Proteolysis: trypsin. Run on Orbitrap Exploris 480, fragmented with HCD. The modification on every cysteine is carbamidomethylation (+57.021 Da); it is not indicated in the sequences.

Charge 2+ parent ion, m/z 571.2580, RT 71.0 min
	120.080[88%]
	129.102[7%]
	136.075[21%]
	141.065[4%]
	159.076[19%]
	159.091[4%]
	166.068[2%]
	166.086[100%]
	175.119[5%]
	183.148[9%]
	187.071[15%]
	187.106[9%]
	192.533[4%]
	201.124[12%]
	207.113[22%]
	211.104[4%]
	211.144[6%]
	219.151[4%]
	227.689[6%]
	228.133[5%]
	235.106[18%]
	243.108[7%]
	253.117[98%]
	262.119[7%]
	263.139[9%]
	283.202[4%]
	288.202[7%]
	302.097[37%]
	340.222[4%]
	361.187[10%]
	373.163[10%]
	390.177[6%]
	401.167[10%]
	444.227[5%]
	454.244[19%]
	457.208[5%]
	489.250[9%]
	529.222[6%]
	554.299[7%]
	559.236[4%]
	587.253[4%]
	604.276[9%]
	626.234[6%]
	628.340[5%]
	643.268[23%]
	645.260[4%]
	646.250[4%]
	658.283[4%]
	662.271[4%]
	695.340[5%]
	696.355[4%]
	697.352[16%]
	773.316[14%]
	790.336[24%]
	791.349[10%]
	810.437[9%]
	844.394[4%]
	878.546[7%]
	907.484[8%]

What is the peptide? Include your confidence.
- DADVQNFVSF: confident

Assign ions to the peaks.
166.086: y1 | 253.117: y2 | 120.080: imm. F | 302.097: b3 | 790.336: b7 | 643.268: b6 | 159.076: a2 | 235.106: y2-H2O | 187.071: b2 | 773.316: b7-NH3 | 401.167: b4 | 361.187: int NFV | 187.106: int VS | 243.108: int QN | 262.119: int NF | 390.177: int QNF | 529.222: b5 | 626.234: b6-NH3 | 228.133: int VQ

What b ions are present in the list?
b2, b3, b4, b5, b6 and b7.